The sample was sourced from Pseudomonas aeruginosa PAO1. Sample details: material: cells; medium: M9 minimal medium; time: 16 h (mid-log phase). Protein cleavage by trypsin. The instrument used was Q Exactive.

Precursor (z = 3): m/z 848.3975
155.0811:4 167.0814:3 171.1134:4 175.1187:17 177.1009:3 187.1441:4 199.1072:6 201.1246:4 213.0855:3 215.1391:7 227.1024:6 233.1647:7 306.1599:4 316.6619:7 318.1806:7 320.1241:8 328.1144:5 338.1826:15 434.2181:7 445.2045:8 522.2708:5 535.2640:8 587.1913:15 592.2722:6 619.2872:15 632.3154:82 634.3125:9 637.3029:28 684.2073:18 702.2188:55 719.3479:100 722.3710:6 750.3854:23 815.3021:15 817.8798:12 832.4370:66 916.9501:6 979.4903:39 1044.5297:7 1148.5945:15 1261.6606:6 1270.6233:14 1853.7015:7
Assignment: DGFGFLIPDDGSDDLFLSPTQMR (99%)
Mods: none
Elemental formula: C113H167N27O38S
Calculated monoisotopic mass: 2542.1686 Da
Explained intensity: 65%
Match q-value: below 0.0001
Source protein: Ribonuclease R (rnr, Q9HUM7)
Taxon: Pseudomonas aeruginosa
Peak assignments: 175.1187 (y1 +R), 306.1599 (y2 +M), 434.2181 (y3 +Q), 535.2640 (y4 +T), 632.3154 (y5 +P), 316.6619 (y5++), 719.3479 (y6 +S), 832.4370 (y7 +L), 979.4903 (y8 +F), 320.1241 (b3 +DGF), 637.3029 (b6 +GFL), 750.3854 (b7 +I), 619.2872 (b6-H2O), 171.1134 (PT-CO internal), 199.1072 (PT internal), 201.1246 (LS internal), 213.0855 (PD internal), 318.1806 (GFL internal), 328.1144 (PDD internal), 587.1913 (PDDGSD internal)